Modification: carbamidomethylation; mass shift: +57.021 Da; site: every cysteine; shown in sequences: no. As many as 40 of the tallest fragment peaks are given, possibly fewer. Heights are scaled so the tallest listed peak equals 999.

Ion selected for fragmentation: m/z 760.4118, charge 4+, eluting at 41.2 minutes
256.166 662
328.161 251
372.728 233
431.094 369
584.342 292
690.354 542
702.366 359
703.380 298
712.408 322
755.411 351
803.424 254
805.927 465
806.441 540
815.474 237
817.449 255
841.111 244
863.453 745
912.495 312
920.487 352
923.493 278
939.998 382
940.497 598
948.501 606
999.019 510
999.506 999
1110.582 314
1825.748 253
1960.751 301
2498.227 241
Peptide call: LAALGGTPFTLTGLDTSGLAAGLHLPVSEMK
Match confidence: good
Modified residues: none
Elemental formula: C136H224N34O42S
Calculated monoisotopic mass: 3037.6158 Da
Precursor error: +0.8 ppm
Backbone bonds with an ion: 11 of 30
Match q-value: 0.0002
From protein: Peptidase, U32 family (MXAN_5839, Q1D047)
Protein's organism: Myxococcus xanthus
Ions assigned:
256.166 662 b3
328.161 251 unassigned
372.728 233 unassigned
431.094 369 unassigned
584.342 292 b7
690.354 542 y6
702.366 359 unassigned
703.380 298 y14-17(2+)
712.408 322 unassigned
755.411 351 y15(2+)
803.424 254 y7
805.927 465 y16(2+)
806.441 540 unassigned
815.474 237 unassigned
817.449 255 unassigned
841.111 244 unassigned
863.453 745 y17(2+)
912.495 312 unassigned
920.487 352 unassigned
923.493 278 unassigned
939.998 382 y19-17(2+)
940.497 598 y8
948.501 606 y19(2+)
999.019 510 y20(2+)
999.506 999 unassigned
1110.582 314 y10
1825.748 253 unassigned
1960.751 301 unassigned
2498.227 241 unassigned

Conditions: This one is from Myxococcus xanthus DK 1622. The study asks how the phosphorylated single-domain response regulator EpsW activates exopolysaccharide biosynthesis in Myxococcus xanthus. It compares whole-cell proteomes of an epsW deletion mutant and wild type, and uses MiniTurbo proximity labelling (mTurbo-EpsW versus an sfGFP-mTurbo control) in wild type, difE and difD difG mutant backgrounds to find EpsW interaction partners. The sample: strain: DK1622 background; material: cells. Protein cleavage by trypsin. Run on Orbitrap Exploris 480, fragmented with HCD.